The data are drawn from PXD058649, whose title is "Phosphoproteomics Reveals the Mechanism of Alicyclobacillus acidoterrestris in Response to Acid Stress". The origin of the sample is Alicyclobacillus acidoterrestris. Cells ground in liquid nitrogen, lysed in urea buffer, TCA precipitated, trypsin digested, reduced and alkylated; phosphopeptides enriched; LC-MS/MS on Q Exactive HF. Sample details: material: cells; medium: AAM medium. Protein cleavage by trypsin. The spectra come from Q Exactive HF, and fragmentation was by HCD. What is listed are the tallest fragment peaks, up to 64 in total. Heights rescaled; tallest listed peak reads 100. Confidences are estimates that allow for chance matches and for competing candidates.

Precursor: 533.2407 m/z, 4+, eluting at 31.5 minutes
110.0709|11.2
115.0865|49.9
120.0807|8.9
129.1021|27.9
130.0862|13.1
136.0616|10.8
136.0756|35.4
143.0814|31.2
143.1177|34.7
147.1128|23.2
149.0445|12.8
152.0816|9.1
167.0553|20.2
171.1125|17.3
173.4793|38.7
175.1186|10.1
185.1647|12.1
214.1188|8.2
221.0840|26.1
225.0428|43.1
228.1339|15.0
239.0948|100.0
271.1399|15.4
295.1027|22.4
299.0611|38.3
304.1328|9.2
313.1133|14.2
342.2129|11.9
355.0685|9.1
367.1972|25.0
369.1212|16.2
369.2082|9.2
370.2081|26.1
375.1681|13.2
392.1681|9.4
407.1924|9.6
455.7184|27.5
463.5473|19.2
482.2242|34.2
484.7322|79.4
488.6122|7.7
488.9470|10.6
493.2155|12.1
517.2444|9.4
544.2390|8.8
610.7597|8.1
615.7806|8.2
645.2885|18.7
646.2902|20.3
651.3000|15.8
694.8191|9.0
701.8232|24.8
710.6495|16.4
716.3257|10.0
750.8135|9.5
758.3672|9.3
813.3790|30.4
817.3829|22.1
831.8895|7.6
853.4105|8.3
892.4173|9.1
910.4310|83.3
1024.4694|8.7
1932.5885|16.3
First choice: AAAGVM(ox)IT(ph)ASHNPPAYN(deam)GYK (0.85)
PTMs: oxidation on M6, phosphorylation on T8 and deamidation on N17
Molecular formula: C90H137N24O32PS
Share of listed intensity explained: 51%
Protein match: phosphoglucomutase (alpha-D-glucose-1,6-bisphosphate-dependent) (K1I37_19615, T0BS99)
Residues: 141-160
Protein's organism: Alicyclobacillus acidoterrestris
Observed mass: 2128.934 Da
Marked peaks: y1 = 147.11, y3 = 367.20, y4 = 482.22, y5 = 645.29, y6 = 716.33, y7 = 813.38, y7²⁺ = 407.19, y8 = 910.43, y8²⁺ = 455.72, y9 = 1024.47, y13²⁺ = 750.81, b2 = 143.08, b3 = 214.12, b4 = 271.14, b5 = 370.21, b6 = 517.24, b12²⁺ = 610.76, y1-H2O = 129.10, y1-NH3 = 130.09, y11-H2O²⁺ = 615.78, y12-H2O²⁺ = 651.30, y13-H3PO4²⁺ = 701.82, y14-H3PO4²⁺ = 758.37, y15-H3PO4²⁺ = 831.89, a2 = 115.09, a5 = 342.21, prec³⁺ = 710.65, internal AGV = 228.13, internal IT(ph) = 295.10, internal GVM(ox) = 304.13, internal AGVM(ox) = 375.17, internal PPAYN(deam) = 544.24, imm H = 110.07, imm Y = 136.08